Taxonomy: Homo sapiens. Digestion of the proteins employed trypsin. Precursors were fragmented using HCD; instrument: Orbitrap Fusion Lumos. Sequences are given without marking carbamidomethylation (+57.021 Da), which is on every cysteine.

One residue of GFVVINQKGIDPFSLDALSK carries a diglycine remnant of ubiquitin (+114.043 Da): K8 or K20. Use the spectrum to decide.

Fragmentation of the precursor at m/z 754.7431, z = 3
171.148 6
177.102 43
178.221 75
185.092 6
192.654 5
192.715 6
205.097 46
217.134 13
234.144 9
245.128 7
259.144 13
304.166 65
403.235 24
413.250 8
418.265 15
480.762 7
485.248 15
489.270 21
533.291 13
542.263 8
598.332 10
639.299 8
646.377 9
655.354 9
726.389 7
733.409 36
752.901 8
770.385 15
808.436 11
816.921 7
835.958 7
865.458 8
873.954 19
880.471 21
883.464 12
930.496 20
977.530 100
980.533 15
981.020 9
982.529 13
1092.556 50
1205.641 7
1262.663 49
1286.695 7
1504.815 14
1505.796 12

Site assignment: K8 (GFVVINQK[+114.0429]GIDPFSLDALSK). A fit to y9 at 977.530, y10 at 1092.556 and y12 at 1262.663 is obtained with K8 and not with K20.

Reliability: very strong, 99%
Peak assignments:
* 234.144 = y2
* 418.265 = y4
* 533.291 = y5
* 646.377 = y6
* 733.409 = y7
* 880.471 = y8
* 977.530 = y9
* 489.270 = y9^2
* 1092.556 = y10
* 1205.641 = y11
* 1262.663 = y12
* 752.901 = y13^2
* 873.954 = y15^2
* 930.496 = y16^2
* 205.097 = b2
* 304.166 = b3
* 403.235 = b4
* 865.458 = b15^2
* 177.102 = a2
* 217.134 = internal-PF-28
* 245.128 = internal-PF
* 413.250 = internal-K[+114.0429]GI
* 485.248 = internal-NQK[+114.0429]
* 598.332 = internal-INQK[+114.0429]